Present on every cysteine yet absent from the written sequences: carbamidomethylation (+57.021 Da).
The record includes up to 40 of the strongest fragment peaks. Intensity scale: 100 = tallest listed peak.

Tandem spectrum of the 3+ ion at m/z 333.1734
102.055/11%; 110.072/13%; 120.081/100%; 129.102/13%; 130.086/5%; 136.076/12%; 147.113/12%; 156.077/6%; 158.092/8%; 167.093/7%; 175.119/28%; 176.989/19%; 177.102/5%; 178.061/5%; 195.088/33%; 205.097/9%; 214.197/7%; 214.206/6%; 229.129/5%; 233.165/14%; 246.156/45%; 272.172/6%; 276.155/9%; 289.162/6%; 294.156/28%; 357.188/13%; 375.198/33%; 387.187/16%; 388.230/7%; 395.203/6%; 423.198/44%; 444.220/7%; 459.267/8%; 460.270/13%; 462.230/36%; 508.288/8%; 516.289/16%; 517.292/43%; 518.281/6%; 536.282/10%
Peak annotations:
Imm-E	102.055
Imm-H	110.072
y_1-NH3	158.092
a_2	167.093
y_1	175.119
b_2	195.088
y_2-NH3	229.129
y_2	246.156
b_3	294.156
y_3-H2O	357.188
y_3	375.198
a_4	395.203
b_4	423.198
y_4-H2O	444.220
y_4	462.230
a_5	508.288
b_5	536.282
Sequence: GHVELSEAR (firm)
Elemental formula: C41H68N14O15; Share of listed intensity explained: 49%; Cleavages seen: 7 of 8; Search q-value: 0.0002; Protein match: Zinc finger CCCH-type antiviral protein 1-like (ZC3HAV1L, Q96H79); Protein positions: 28-36; Stretches of unproven order: G1-H2

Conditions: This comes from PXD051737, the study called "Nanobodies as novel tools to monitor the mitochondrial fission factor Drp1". Organism(s): Homo sapiens. Nanotrap immunoprecipitation from Triton lysates, short SDS-PAGE, Coomassie, in-gel tryptic digestion; Easy-nLC 1200 C18 60 min gradient, Q Exactive HF positive mode top-7 HCD DDA; MaxQuant label-free quantification. Experimental condition: strain: U2OS; material: cell lysate pull-down (bound fraction); extract: nanotrap immunoprecipitation. Cleavage enzyme: trypsin. Acquired on Q Exactive HF. Fragment m/z values are singly charged equivalents where a charge could be assigned, and as recorded otherwise.